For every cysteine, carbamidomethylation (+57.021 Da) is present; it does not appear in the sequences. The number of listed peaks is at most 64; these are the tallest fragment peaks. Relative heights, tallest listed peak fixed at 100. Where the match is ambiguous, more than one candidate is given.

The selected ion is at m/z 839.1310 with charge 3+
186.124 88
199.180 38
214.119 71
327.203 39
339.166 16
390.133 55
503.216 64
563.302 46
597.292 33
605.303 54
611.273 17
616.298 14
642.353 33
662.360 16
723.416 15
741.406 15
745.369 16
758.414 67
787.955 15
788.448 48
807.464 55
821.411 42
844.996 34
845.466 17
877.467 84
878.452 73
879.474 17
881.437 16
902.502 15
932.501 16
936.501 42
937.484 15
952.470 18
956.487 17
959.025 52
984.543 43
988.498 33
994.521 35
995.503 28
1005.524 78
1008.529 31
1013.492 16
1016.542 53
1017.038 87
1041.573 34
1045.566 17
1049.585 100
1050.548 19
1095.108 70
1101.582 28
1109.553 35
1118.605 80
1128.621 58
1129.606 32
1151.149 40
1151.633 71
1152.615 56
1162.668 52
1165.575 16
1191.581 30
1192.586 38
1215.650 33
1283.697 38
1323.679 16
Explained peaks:
y5: 563.302
y6 +V: 662.360
y8 +DT: 878.452
y21^2: 1095.108
y22^2 +I: 1151.633
b2 +NV: 214.119
b3 +I: 327.203
b7: 741.406
b13: 1283.697
b13^2: 642.353
b20^2: 1041.573
y9-H2O: 988.498
y10-H2O: 1101.582
y11-NH3: 1215.650
y17-NH3^2: 879.474
y20-H2O^2: 1050.548
b7-H2O: 723.416
a2: 186.124
Proposed peptides:
  NVIAETIKGQTGAILQDTVESLSK (prob. 0.90)
Calculated mass: 2514.3541 Da; Cleavages seen: 8 of 23; Protein match: Bcl-2-like protein 15 (BCL2L15, Q5TBC7); Residues: 74-97; Residues the ladder does not order: N1-V2, A4-I7, K8-A13, I14-Q16, D17-T18, S21-K24

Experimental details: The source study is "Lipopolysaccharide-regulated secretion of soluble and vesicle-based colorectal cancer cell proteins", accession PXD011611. The sample material stems from Homo sapiens. Six colorectal cancer cell lines were exposed to lipopolysaccharide or left untreated to mimic perioperative bacterial product exposure. Their secretomes were split into soluble and extracellular vesicle fractions and profiled by label-free proteomics. The sample: health: colorectal cancer. Digestion: trypsin. Note that the data were acquired on Q Exactive with HCD fragmentation.